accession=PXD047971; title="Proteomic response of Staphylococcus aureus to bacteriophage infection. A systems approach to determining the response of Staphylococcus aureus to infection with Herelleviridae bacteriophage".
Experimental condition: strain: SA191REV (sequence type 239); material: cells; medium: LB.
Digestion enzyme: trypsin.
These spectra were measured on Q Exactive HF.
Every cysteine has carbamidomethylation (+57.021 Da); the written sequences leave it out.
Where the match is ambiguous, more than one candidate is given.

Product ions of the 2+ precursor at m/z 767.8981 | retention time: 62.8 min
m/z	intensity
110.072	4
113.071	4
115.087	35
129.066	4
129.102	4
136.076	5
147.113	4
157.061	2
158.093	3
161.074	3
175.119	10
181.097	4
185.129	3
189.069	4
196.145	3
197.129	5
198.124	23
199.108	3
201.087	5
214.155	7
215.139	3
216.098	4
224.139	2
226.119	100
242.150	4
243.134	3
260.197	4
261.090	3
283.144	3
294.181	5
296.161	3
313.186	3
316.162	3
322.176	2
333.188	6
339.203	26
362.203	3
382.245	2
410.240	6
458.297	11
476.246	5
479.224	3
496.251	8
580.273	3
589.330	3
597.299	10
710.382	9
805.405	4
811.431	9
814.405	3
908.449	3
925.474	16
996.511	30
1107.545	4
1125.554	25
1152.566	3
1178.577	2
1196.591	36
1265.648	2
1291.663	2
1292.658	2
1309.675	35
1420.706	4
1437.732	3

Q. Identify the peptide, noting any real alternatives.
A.
- PQLAEANTLTYGTR (confident, 99%)

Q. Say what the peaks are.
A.
- 136.076: immonium Y
- 158.093: y1-NH3
- 175.119: y1
- 185.129: int(LA)
- 197.129: int(TL-H2O)
- 198.124: a2
- 201.087: int(AE)
- 214.155: int(QL-CO)
- 215.139: int(TL)
- 216.098: int(NT)
- 226.119: b2
- 242.150: int(QL)
- 313.186: int(QLA)
- 316.162: y3-NH3
- 322.176: b3-NH3
- 333.188: y3
- 339.203: b3
- 382.245: a4
- 410.240: b4
- 479.224: y4-NH3
- 496.251: y4
- 580.273: y5-NH3
- 597.299: y5
- 710.382: y6
- 811.431: y7
- 908.449: y8-NH3
- 925.474: y8
- 996.511: y9
- 1107.545: y10-H2O
- 1125.554: y10
- 1178.577: y11-H2O
- 1196.591: y11
- 1291.663: y12-H2O
- 1292.658: y12-NH3
- 1309.675: y12
- 1420.706: y13-NH3
- 1437.732: y13

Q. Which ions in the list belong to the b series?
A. b2, b3 and b4.

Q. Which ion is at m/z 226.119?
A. The peak at m/z 226.119 is the ion b2, which here means the first 2 residues (PQ), charge 1+.